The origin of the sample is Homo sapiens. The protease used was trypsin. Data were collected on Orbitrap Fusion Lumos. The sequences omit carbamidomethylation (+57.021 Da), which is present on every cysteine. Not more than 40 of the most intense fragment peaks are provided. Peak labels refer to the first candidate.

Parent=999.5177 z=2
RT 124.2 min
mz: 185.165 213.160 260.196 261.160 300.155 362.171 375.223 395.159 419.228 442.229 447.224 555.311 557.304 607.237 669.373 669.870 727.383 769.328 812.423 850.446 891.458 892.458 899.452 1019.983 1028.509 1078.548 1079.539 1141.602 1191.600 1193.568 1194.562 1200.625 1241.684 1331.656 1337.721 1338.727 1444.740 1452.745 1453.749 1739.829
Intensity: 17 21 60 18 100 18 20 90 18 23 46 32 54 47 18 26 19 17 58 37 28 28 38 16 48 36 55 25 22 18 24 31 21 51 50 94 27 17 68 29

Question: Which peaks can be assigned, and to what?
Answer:
260.20  y2
375.22  y3
891.46  y8
1028.51  y9
1141.60  y10
1337.72  y12
1452.75  y13
300.16  b3
447.22  b4
419.23  a4
362.17  int FVD
892.46  y8 iso1

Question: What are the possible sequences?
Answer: ADIFVDPVLHTACALDIK [0.99]

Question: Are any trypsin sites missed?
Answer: Zero missed sites.

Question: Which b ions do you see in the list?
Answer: b3 and b4.